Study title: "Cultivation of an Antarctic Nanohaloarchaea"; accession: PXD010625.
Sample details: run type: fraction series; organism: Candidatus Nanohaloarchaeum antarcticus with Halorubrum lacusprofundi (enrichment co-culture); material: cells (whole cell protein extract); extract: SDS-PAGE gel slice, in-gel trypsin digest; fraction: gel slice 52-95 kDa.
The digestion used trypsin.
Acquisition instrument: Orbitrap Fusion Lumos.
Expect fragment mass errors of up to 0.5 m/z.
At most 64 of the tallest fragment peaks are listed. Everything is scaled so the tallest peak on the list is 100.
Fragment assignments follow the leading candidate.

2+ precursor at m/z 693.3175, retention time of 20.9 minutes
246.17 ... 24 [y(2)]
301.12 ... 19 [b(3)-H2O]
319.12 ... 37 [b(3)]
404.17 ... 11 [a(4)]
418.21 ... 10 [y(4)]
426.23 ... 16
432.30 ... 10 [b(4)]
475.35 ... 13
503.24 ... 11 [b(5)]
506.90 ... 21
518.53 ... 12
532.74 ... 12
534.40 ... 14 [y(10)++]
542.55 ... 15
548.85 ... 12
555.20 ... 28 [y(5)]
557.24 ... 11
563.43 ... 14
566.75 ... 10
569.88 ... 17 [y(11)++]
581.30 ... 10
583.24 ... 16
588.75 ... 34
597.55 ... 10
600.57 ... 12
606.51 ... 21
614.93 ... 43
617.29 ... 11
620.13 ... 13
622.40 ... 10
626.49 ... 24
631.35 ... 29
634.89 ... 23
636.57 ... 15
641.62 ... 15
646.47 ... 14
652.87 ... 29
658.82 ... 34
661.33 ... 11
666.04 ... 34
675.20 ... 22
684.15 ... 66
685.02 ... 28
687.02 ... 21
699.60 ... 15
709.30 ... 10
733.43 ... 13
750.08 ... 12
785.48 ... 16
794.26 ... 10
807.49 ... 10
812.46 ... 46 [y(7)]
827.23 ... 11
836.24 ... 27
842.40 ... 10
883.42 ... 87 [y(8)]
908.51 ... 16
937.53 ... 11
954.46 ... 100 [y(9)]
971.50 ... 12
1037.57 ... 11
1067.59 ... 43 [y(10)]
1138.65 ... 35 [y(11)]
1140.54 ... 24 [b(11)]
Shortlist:
1) C(+57.02)SALAAQEHGDAR (0.99)
Modifications: carbamidomethylation on C1
Molecular formula: C54H88N20O21S
Calculated mass: 1384.6154 Da
Precursor error: +3.7 ppm
Intensity explained: 37%
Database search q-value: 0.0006
Measured neutral mass: 1384.620 Da